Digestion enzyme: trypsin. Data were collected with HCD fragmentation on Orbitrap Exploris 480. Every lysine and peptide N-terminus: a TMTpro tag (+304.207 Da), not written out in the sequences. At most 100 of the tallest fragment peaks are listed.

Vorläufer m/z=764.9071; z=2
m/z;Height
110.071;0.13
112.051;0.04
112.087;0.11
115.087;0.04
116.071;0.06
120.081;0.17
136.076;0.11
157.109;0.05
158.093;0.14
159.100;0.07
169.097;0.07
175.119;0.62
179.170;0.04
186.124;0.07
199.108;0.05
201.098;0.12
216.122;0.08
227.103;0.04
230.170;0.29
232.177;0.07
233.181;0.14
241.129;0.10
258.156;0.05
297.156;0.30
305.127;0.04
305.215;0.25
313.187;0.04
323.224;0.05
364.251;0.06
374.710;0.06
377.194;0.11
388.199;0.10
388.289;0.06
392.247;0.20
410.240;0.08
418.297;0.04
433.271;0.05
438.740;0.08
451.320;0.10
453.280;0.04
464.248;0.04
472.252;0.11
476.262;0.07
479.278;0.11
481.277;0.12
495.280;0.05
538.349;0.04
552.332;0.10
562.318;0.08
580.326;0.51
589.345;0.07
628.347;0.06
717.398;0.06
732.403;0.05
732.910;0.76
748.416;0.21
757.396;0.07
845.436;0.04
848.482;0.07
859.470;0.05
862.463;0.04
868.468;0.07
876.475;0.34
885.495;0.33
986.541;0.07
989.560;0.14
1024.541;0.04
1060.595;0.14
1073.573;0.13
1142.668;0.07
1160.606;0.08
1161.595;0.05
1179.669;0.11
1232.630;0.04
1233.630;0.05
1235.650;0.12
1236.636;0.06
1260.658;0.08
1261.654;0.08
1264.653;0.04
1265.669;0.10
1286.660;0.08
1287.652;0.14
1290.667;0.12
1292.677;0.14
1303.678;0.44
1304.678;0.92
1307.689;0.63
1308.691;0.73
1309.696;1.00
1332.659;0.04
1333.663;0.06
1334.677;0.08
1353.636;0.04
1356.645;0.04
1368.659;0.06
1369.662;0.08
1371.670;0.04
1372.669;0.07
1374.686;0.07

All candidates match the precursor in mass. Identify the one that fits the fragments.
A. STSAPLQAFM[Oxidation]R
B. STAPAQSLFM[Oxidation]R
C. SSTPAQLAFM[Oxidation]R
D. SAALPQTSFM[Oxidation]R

Choice C (SSTPAQLAFM[Oxidation]R). Matched b and y ions stand at 6 for A, 3 for B, 8 for C and 3 for D.

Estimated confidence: firm
Peak annotations: immonium R-NH3 = 112.087, immonium F = 120.081, y1-H2O = 157.109, y1-NH3 = 158.093, y1 = 175.119, y2-CH4SO = 258.156, int. PAQ = 297.156, y2-NH3 = 305.127, intact tag = 305.215, int. AQL = 313.187, a1 = 364.251, b1 = 392.247, int. PAQL = 410.240, y4-CH4SO = 476.262, b2 = 479.278, int. PAQLA = 481.277, a3 = 552.332, b3-H2O = 562.318, b3 = 580.326, y5-CH4SO = 589.345, int. PAQLAF = 628.347, precursor-CH4SO++ = 732.910, b5 = 748.416, a6 = 848.482, b6 = 876.475, y8-CH4SO = 885.495, y9-CH4SO = 986.541, b7 = 989.560, b8 = 1060.595, y10-CH4SO = 1073.573